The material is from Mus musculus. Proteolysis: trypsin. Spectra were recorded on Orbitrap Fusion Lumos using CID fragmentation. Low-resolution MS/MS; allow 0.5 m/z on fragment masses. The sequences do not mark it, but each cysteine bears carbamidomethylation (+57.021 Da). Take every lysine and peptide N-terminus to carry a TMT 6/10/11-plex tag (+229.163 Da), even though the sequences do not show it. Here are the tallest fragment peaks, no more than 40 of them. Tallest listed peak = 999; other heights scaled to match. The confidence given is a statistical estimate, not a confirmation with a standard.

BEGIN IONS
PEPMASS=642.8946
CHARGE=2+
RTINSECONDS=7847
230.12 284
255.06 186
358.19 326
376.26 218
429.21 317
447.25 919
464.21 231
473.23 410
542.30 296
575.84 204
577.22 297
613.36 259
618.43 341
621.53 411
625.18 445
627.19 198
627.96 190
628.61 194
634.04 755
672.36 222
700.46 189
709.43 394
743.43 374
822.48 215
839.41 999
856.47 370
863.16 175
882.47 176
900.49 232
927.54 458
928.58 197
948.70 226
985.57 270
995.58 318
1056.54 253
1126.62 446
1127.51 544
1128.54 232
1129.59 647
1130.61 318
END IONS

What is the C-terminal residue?
Arginine, R.

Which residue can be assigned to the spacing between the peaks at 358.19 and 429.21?
The gap is 71.02, which matches alanine (A), residue mass 71.04.

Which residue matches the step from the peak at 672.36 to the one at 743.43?
The residue matching the gap of 71.07 is alanine (A), residue mass 71.04.

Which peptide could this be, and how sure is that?
QALASISLPR, 99%

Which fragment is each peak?
mz,ion
672.36,y6
743.43,y7 +A
856.47,y8 +L
927.54,y9 +A
464.21,y9(2+)
358.19,b1 +Q
429.21,b2 +A
542.30,b3 +L
613.36,b4 +A
700.46,b5 +S
900.49,b7 +IS
255.06,y2-NH3
882.47,b7-H2O
995.58,b8-H2O
985.57,a8
634.04,parent-H2O(2+)
928.58,y9 M+1

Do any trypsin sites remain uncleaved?
No, none.

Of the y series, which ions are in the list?
y6, y7, y8 and y9.

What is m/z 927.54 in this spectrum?
m/z 927.54 is y9: the last 9 residues (ALASISLPR), charge 1+.

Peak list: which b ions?
b1, b2, b3, b4, b5 and b7.